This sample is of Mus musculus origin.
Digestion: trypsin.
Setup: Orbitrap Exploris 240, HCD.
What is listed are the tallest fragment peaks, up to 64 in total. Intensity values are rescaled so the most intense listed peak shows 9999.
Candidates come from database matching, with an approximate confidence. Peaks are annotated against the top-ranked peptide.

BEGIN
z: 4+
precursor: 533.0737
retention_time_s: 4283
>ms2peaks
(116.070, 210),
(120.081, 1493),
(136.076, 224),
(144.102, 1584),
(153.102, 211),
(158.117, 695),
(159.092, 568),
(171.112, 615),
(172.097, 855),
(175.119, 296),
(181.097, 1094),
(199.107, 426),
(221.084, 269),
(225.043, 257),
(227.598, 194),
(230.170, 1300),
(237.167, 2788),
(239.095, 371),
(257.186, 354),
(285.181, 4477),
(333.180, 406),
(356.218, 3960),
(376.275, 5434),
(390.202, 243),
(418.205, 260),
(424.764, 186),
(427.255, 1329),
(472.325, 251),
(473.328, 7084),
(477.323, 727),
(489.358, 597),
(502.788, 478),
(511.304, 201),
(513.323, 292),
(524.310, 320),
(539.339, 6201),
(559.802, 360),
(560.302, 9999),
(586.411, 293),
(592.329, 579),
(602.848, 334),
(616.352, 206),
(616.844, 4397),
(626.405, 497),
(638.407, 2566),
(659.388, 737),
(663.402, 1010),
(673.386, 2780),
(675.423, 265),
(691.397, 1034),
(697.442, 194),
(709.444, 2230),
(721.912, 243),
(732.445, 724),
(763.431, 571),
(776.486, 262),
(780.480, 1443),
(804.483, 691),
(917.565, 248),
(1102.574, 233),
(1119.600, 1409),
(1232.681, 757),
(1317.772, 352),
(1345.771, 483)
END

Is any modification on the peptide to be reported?
Yep: a TMT 6/10/11-plex tag on the N-terminus and a TMT 6/10/11-plex tag on K14.

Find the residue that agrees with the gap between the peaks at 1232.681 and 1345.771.
Gap of 113.090 observed, consistent with residue mass 113.084 for leucine or isoleucine (L/I).

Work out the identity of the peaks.
y1 +K(+229.16) 376.275
y2 +P 473.328
y2++ 237.167
y3 +L 586.411
b4 763.431
b6++ +LQ 502.788
b7 +D 1119.600
b7++ 560.302
b8 +L 1232.681
b8++ 616.844
b9 +L 1345.771
b9++ 673.386
b10++ +P 721.912
b7-NH3 1102.574
a9 1317.772
PT-CO internal 171.112
PT-H2O internal 181.097
PT internal 199.107
imm(F) 120.081
whole tag 230.170

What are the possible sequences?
{"(+229.16)-FRETLQDLLPTLPK(+229.16)": "99%"}

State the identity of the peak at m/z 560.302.
m/z 560.302: b7++, the first 7 residues (FRETLQD), charge 2+.

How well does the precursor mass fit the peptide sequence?
We calculate m/z 533.0738, so the error is -0.2 ppm.